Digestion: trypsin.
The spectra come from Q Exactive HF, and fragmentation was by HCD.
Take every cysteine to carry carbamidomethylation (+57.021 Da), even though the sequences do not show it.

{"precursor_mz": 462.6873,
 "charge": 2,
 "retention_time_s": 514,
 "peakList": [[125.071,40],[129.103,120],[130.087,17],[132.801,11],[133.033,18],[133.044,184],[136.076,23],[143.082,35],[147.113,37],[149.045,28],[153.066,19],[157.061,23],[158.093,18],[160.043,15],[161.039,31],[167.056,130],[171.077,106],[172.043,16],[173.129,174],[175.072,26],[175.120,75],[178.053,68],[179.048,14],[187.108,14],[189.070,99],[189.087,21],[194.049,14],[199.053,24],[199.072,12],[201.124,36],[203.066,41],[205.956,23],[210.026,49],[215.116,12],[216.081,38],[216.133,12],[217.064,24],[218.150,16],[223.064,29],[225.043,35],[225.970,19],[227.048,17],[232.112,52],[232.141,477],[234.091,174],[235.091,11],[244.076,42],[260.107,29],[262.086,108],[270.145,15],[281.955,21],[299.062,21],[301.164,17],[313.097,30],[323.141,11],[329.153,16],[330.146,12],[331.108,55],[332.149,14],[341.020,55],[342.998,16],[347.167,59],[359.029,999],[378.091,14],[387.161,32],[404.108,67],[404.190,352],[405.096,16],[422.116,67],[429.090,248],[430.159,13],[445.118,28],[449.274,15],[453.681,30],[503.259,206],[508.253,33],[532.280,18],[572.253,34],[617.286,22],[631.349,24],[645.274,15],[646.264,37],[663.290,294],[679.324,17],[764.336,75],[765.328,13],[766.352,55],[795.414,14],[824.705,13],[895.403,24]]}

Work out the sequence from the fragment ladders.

The precursor is at m/z 462.6873, its charge is 2+, and its neutral mass is 923.360 Da.

y ions in order from the C-terminus, measured from water plus a proton (19.018):
y1 175.120: +156.102 = R
y2 232.141: +57.021 = G
y3 347.167: +115.026 = a gap consistent with D
y4 404.190: +57.023 = G
y5 503.259: +99.069 = V
y6 663.290: +160.031 = C(+57.02)
y7 764.336: +101.046 = T
End of the y ladder to MH+: 160.03 = C(+57.02)

b ions in order from the N-terminus, measured from a proton (1.007):
b2 262.086: +261.079 = a gap (could be C(+57.02) + T, or M(+15.99) + N, in either order)
b3 422.116: +160.030 = C(+57.02)

That gives CTCVG[gap 115.026]GR; these steps do not settle the rest.

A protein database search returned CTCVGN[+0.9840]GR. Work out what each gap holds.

115.026: N[+0.9840], 115.027 by calculation
Peptide mass: 923.359 Da (calculated).

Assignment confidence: 99%
Fragment assignments: {"175.120": "y(1)", "232.141": "y(2)", "347.167": "y(3)", "404.190": "y(4)", "503.259": "y(5)", "663.290": "y(6)", "332.149": "y(6)²⁺", "764.336": "y(7)", "262.086": "b(2)", "422.116": "b(3)", "158.093": "y(1)-NH3", "215.116": "y(2)-NH3", "330.146": "y(3)-NH3", "387.161": "y(4)-NH3", "646.264": "y(6)-NH3", "244.076": "b(2)-H2O", "404.108": "b(3)-H2O", "133.044": "a(1)", "234.091": "a(2)", "453.681": "prec-H2O²⁺", "232.112": "internal CV-CO", "260.107": "internal CV"}